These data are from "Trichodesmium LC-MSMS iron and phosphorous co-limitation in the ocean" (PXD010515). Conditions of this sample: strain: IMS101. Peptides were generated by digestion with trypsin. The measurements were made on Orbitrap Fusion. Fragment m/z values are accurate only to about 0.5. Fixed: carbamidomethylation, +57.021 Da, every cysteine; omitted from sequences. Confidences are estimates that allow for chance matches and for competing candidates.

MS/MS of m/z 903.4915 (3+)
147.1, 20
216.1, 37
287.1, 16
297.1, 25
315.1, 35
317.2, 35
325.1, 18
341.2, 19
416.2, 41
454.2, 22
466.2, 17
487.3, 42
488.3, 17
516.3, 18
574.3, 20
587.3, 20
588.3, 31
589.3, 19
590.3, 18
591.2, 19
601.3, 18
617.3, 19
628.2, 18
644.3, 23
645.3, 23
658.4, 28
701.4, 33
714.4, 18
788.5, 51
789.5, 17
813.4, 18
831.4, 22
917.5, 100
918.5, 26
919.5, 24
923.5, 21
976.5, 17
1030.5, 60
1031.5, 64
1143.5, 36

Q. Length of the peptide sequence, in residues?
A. 26 residues in total.

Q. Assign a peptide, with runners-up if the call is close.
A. NTVYIASVGETTTDLLIESLTAVGIK
Est. probability: 0.99
Other contenders: none

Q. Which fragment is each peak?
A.
y1: 147.1
y3: 317.2
y4: 416.2
y5: 487.3
y6: 588.3
y7: 701.4
y8: 788.5
y9: 917.5
y10: 1030.5
y11: 1143.5
b2: 216.1
b3: 315.1
b5: 591.2
b3-H2O: 297.1
b5-NH3: 574.3
b6-H2O: 644.3
b6-NH3: 645.3
a3: 287.1
y5 isotope: 488.3
y8 isotope: 789.5
y9 isotope: 918.5

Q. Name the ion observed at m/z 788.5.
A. m/z 788.5 = y8; the last 8 residues (SLTAVGIK), charge 1+.

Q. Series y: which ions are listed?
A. y1, y3, y4, y5, y6, y7, y8, y9, y10 and y11.